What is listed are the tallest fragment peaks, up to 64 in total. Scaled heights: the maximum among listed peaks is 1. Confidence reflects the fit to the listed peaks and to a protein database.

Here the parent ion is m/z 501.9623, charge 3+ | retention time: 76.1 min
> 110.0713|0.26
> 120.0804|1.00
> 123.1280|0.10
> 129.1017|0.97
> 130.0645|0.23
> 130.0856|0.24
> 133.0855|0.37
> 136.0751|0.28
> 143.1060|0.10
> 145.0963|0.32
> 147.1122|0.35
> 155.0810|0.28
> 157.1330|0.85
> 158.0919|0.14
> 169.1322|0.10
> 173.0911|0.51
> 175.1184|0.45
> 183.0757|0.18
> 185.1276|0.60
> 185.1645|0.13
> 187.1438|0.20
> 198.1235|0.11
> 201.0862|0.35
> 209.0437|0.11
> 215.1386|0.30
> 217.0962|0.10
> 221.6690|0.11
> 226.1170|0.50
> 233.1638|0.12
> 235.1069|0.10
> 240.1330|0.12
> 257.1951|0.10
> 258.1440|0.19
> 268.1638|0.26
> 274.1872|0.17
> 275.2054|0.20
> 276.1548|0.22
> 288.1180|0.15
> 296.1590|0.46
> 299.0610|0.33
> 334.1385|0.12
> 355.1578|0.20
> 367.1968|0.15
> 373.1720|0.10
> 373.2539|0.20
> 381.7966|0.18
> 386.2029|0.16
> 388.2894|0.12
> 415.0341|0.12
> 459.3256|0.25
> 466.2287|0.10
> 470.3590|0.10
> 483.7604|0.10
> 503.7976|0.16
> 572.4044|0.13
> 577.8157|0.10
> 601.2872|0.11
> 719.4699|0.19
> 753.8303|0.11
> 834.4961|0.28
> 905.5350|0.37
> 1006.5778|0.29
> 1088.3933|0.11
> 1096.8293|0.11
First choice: EALALTADFLALKK [confident, 99%]
Formula: C70H118N16O20 | Calculated monoisotopic mass: 1502.8708 Da | Precursor mass error: -3.8 ppm | Explained intensity: 42% | Cleavages seen: 10 of 13 | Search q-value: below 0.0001 | Source protein: Putative Extracellular ligand-binding receptor (NITMOv2_3703, A0A0K2GGK7) | Protein positions: 157-170 | Order not shown by the fragments: E1-A2, L3-L5
Assignments:
mz,ion
120.0804,imm F
129.1017,y1-H2O+
173.0911,a2+
296.1590,b3-H2O+
905.5350,y8+
147.1122,y1+
201.0862,b2+
1006.5778,y9+
834.4961,y7+
459.3256,y4+
130.0856,y1-NH3+
275.2054,y2+
719.4699,y6+
183.0757,b2-H2O+
503.7976,y9++
367.1968,b4-H2O+
288.1180,internal TAD
572.4044,y5+
334.1385,internal ADF
388.2894,y3+
257.1951,y2-H2O+

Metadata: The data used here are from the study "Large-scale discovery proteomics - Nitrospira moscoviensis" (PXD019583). Species: Nitrospira moscoviensis. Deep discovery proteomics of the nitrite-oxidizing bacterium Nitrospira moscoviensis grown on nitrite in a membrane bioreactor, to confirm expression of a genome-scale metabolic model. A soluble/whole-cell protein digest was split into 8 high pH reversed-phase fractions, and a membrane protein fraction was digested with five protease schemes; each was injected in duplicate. Proteolysis was carried out with trypsin. The instrument used was Q Exactive.